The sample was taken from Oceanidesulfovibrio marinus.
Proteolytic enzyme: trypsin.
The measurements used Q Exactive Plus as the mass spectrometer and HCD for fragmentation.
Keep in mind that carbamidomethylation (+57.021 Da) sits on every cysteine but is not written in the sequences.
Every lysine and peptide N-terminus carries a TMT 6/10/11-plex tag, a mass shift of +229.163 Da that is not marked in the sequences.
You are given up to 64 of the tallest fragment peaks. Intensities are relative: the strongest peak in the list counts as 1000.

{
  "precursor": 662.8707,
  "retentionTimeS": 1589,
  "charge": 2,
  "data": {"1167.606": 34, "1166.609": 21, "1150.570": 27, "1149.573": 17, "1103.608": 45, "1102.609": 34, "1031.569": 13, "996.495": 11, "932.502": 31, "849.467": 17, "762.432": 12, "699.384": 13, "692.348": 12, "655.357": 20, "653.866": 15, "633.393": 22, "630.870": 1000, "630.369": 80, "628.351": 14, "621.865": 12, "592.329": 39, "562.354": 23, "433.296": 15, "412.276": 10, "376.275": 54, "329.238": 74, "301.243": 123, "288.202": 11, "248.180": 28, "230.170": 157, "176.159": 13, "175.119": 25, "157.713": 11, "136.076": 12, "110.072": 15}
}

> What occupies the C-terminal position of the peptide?
K (lysine).

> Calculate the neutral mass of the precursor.
Take the m/z, subtract 1.00728, multiply what remains by 2, and you get 1323.727 Da.

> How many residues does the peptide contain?
Residue count: 7.

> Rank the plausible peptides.
VM[+15.9949]SEAWK (firm)

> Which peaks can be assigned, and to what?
{"whole tag": 230.170, "a1": 301.243, "b1": 329.238, "y1": 376.275, "b2-CH4SO": 412.276, "y2": 562.354, "b4-CH4SO": 628.351, "prec-CH4SO 2+": 630.870, "y3": 633.393, "prec-H2O 2+": 653.866, "b4": 692.348, "b5-CH4SO": 699.384, "y4": 762.432, "y5": 849.467, "y6-CH4SO": 932.502, "y6": 996.495}

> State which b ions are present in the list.
b1 and b4.

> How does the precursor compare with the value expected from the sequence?
Using the theoretical m/z of 662.8704, one obtains an error of +0.4 ppm.

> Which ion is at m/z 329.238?
Peak m/z 329.238 -> b1: the first residue (V), charge 1+.